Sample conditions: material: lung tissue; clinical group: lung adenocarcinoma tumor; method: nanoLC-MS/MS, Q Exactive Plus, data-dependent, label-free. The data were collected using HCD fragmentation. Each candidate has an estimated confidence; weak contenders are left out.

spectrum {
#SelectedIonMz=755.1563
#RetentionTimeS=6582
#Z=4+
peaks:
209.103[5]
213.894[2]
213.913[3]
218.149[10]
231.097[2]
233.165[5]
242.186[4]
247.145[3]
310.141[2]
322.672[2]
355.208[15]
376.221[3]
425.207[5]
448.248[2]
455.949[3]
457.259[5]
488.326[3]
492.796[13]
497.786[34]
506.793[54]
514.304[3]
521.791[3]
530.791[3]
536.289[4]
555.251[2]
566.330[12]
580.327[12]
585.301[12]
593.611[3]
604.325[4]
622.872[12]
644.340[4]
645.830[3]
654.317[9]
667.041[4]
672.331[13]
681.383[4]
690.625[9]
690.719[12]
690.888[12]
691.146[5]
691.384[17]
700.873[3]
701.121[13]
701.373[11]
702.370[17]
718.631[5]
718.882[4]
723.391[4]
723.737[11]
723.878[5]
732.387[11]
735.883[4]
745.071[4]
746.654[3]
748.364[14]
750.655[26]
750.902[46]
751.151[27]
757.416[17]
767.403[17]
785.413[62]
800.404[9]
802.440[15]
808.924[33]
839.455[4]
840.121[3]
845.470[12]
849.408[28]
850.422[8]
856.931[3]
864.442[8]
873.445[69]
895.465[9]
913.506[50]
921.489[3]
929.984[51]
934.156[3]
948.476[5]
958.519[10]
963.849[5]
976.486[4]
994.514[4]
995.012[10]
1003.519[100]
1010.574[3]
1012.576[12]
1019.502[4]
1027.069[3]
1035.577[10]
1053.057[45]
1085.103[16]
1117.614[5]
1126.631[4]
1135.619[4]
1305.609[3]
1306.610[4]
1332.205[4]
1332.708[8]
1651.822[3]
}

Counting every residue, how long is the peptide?
26 residues in total.

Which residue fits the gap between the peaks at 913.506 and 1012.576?
Gap 99.070: valine (V), residue mass 99.068.

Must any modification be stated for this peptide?
No, nothing to report.

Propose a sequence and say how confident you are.
EETRGVLKVFLENVIRDAVTYTEHAK
Confidence: 0.99

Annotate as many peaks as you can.
int HA (209.10); y2 (218.15); a2 (231.10); int LK (242.19); int VF (247.15); y3 (355.21); y7++ (425.21); b8-H2O++ (448.25); b8++ (457.26); int LKVF (488.33); b9-H2O++ (497.79); b9++ (506.79); b5-H2O (555.25); b10++ (580.33); y5 (585.30); a6 (644.34); y11++ (645.83); b6-H2O (654.32); b17+++ (667.04); b6 (672.33); b18+++ (690.72); y12++ (702.37); b19+++ (723.74); y19+++ (745.07); y6 (748.36); precursor-H2O++++ (750.66); precursor-NH3++++ (750.90); precursor-NH3++++ 13C (751.15); b20+++ (757.42); b7-H2O (767.40); b7 (785.41); y14-NH3++ (800.40); y14++ (808.92); b22+++ (845.47); y7 (849.41); y15-H2O++ (864.44); y15++ (873.45); b8 (913.51); y16++ (929.98); b24+++ (934.16); y8 (948.48); y17-H2O++ (994.51); y17-NH3++ (995.01); y17++ (1003.52); b9 (1012.58); y9 (1019.50); b18-NH3++ (1027.07); b18++ (1035.58); y18++ (1053.06); b19++ (1085.10); b20-H2O++ (1126.63); b20++ (1135.62); b23++ (1332.21); b23++ 13C (1332.71)